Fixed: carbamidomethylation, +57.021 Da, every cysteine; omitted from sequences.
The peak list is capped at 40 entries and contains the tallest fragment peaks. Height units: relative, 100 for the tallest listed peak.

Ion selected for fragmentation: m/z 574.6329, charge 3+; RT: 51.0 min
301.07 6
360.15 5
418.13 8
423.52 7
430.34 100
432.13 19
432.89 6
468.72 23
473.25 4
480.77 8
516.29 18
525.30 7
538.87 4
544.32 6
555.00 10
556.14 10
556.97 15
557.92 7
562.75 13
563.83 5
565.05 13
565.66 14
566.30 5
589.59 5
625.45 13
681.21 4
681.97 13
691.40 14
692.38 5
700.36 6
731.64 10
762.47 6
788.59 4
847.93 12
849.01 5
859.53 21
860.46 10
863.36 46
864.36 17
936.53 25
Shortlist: {"IRDEEGYPAFAIVNK": "toss-up", "IRDEEGYPAFALVNK": "toss-up"}
Observed mass: 1720.877 Da
Fragment annotation (best match): 360.15 -> y3; 430.34 -> y8++; 432.13 -> b7++; 473.25 -> y4; 480.77 -> b8++; 516.29 -> b9++; 544.32 -> y5; 625.45 -> b11++; 681.97 -> b12++; 691.40 -> y6; 692.38 -> y6 isotope; 700.36 -> b6; 731.64 -> b13++; 762.47 -> y7; 788.59 -> b14++; 859.53 -> y8; 860.46 -> y8 isotope; 863.36 -> b7; 864.36 -> b7 isotope

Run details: Proteolysis was carried out with trypsin. Fragmentation | CID. MS2 resolution: low (0.5 m/z tolerance).